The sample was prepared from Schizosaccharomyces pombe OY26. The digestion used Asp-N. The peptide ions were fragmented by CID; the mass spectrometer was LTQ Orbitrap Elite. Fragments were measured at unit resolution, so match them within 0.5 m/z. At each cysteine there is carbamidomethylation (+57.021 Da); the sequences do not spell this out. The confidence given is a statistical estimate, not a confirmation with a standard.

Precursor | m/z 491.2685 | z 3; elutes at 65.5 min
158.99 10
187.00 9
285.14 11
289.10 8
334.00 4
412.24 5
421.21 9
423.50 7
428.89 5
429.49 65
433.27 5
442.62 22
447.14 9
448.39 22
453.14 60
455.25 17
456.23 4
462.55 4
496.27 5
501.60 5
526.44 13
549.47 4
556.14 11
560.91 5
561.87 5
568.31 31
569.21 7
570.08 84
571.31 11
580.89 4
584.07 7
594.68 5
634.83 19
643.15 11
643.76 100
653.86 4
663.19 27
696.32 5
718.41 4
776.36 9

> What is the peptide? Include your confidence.
DAFSKNLKLGIHE [almost certain, 99%]

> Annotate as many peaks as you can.
285.14 -> y2, 455.25 -> y4, 568.31 -> y5, 696.32 -> y6, 462.55 -> y8 2+, 526.44 -> y9 2+, 570.08 -> y10 2+, 643.76 -> y11 2+, 429.49 -> y11 3+, 187.00 -> b2, 421.21 -> b4, 776.36 -> b7, 442.62 -> b12 3+, 560.91 -> y10-H2O 2+, 653.86 -> b12-H2O 2+, 158.99 -> a2, 453.14 -> y12 3+ or b8 2+, 634.83 -> y11-NH3 2+ or y11-H2O 2+, 663.19 -> b12 2+ or b6, 456.23 -> y4 iso1, 569.21 -> y5 iso1

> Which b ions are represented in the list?
b2, b4, b7 and b12.

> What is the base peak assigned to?
m/z 643.76 = y11 2+; the last 11 residues (FSKNLKLGIHE), charge 2+.

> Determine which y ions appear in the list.
y2, y4, y5, y6, y8, y9, y10 and y11.